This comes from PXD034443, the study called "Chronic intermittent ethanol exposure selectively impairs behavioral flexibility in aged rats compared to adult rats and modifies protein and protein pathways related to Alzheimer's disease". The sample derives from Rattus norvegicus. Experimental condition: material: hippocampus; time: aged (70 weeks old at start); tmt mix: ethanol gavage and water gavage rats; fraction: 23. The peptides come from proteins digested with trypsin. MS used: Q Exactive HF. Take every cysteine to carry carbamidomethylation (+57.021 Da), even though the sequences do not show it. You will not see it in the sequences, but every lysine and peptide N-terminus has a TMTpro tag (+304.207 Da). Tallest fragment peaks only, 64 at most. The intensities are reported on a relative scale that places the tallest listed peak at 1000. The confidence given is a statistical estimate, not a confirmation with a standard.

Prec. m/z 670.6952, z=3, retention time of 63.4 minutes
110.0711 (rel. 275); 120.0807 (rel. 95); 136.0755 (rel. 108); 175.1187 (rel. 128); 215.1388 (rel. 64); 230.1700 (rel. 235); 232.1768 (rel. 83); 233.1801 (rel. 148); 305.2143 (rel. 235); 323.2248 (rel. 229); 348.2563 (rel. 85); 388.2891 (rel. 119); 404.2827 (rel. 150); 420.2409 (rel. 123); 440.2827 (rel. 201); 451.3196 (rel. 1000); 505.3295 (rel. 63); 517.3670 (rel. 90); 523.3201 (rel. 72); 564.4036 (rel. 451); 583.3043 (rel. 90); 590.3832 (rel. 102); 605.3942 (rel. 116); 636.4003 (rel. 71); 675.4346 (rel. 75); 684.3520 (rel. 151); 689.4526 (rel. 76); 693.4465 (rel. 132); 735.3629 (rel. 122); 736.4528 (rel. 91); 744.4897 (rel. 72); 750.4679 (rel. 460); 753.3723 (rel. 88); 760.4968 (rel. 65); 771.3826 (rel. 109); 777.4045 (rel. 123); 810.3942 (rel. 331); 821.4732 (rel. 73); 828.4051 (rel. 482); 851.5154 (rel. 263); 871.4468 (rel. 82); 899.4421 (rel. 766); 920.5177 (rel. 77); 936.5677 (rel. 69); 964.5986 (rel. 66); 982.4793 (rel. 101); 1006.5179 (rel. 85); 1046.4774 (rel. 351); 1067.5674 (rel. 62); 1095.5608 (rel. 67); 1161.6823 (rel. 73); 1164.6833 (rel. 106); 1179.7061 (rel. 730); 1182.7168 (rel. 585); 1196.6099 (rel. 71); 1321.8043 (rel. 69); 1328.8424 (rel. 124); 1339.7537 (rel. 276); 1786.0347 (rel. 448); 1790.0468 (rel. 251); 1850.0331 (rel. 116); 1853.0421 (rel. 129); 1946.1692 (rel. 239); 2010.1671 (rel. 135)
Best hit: DYTSGAM(ox)LTGELK
Est. probability: 0.99
Other candidates: none
Elemental formula: C75[13C]14H146N16[15N]4O29S
Calculated mass: 2009.0636 Da
Precursor mass error: +0.1 ppm
Explained intensity: 47%
Backbone bonds with an ion: 12 of 12
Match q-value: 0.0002
Source protein: Tryptophan--tRNA ligase, cytoplasmic (Wars1, Q6P7B0)
Location: 423-435
Protein's organism: Rattus norvegicus
Observed mass: 2009.064 Da
Residues whose order the peaks leave open: none
Marked peaks: y1 at 451.32, y2 at 564.40, y3 at 693.45, y4 at 750.47, y5 at 851.52, y6 at 964.60, b1 at 420.24, b2 at 583.30, b3 at 684.35, b4 at 771.38, b5 at 828.41, b6 at 899.44, b7 at 1046.48, y3-18 at 675.43, b4-18 at 753.37, b5-18 at 810.39, b7-64 at 982.48, b8-64 at 1095.56, b9-64 at 1196.61, a6 at 871.45, int. LT at 215.14, Imm-Y at 136.08, whole tag at 305.21